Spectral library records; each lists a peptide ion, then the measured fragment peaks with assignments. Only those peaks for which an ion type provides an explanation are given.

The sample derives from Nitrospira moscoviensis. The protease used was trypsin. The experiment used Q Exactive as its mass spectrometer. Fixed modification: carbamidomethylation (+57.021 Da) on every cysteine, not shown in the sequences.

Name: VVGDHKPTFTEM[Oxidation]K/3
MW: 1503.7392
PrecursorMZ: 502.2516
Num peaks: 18
110.0710 71 immonium H
120.0803 11 immonium F
129.1016 71 y_1-H2O
130.0856 8 y_1-NH3
147.1120 20 y_1
171.1480 100 a_2
199.1444 17 b_2
294.1458 15 y_2
310.1125 29 int GDH
381.1842 8 int DHK
409.1785 8 int VGDH
438.2075 9 int GDHK
567.7792 13 y_9++
607.3018 8 y_5-CH4SO
671.3146 8 y_5
694.3220 8 y_12-H2O++
805.3998 34 y_7-CH4SO
869.3904 27 y_7
Chance of being right: 99%

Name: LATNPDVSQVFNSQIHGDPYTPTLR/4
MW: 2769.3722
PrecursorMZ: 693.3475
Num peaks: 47
198.0864 7 int TN-H2O
212.1014 4 int NP
213.0857 18 int PD
216.0966 30 int TN
217.0974 4 int TN 13C
243.6537 6 y_4++
251.1485 4 int IH
262.1170 14 int FN
268.1644 4 b_3-H2O
310.1129 11 int HGD
312.1550 11 int PDV
315.1646 5 int VSQ
327.1286 3 int NPD
330.1382 9 int NSQ
382.2095 8 b_4-H2O
389.2487 4 y_3
400.2181 11 b_4
423.1960 4 int IHGD
426.1960 5 int NPDV
469.2774 6 y_4-NH3
477.2059 5 int FNSQ
486.3009 40 y_4
527.2443 8 int PDVSQ
578.7880 15 y_10++
587.3483 14 y_5
595.2723 3 b_6-NH3
612.2949 19 b_6
626.3121 4 int PDVSQV
699.3560 5 y_12++
711.3641 9 b_7
742.8737 10 y_13++
750.4129 4 y_6
780.3884 4 b_8-H2O
791.3860 6 y_14-NH3++
799.8957 12 y_14++
829.4503 5 y_7-H2O
847.4619 100 y_7
864.9185 5 y_15-NH3++
873.4280 22 y_15++
908.4418 5 b_9-H2O
922.9636 8 y_16++
926.4509 7 b_9
962.4861 6 y_8
978.4731 3 y_17-NH3++
1019.5081 29 y_9
1156.5670 32 y_10
1269.6512 8 y_11
Chance of being right: 99%